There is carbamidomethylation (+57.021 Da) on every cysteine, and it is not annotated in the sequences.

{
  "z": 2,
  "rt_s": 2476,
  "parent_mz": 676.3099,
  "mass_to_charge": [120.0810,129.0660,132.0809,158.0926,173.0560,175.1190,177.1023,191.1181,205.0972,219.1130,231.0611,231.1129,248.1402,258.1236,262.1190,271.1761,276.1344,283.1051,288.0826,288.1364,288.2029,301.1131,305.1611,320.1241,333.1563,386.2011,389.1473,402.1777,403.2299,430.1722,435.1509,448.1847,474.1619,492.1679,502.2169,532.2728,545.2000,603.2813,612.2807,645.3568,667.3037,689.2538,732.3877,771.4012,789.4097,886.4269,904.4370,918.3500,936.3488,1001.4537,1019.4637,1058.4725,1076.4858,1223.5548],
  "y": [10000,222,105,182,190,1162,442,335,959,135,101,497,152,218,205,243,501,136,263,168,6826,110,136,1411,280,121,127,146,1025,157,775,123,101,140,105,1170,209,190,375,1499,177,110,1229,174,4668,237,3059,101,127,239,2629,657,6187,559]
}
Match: GAFGDDGSLEDIR [very strong]
Molecular formula: C56H86N16O23; Mass error: +0.1 ppm; Intensity explained: 96%; Bonds covered: 11 of 12; Protein match: Hexokinase-1 (HK1, P19367); Taxon: Homo sapiens; Residues the ladder does not order: G1-A2
Annotation: y1+ +R 175.1190; y2+ +I 288.2029; y3+ +D 403.2299; y4+ +E 532.2728; y5+ +L 645.3568; y6+ +S 732.3877; y7+ +G 789.4097; y8+ +D 904.4370; y9+ +D 1019.4637; y10+ +G 1076.4858; y11+ +F 1223.5548; y11++ 612.2807; b2+ +GA 129.0660; b3+ +F 276.1344; b4+ +G 333.1563; b5+ +D 448.1847; y1-NH3+ 158.0926; y2-NH3+ 271.1761; y3-NH3+ 386.2011; y7-H2O+ 771.4012; y8-H2O+ 886.4269; y9-H2O+ 1001.4537; y10-H2O+ 1058.4725; y11-H2O++ 603.2813; b3-H2O+ 258.1236; b5-H2O+ 430.1722; b6-H2O+ 545.2000; b8-H2O+ 689.2538; a3+ 248.1402; a4+ 305.1611; p-H2O++ 667.3037; int. GD 173.0560; int. FG-CO 177.1023; int. AF-CO 191.1181; int. FG 205.0972; int. AF 219.1130; int. DD 231.0611; int. GDD 288.0826; int. FGD 320.1241; int. FGDD 435.1509; immonium F 120.0810

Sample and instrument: The analysed material came from Homo sapiens. Spectra were acquired by HCD fragmentation.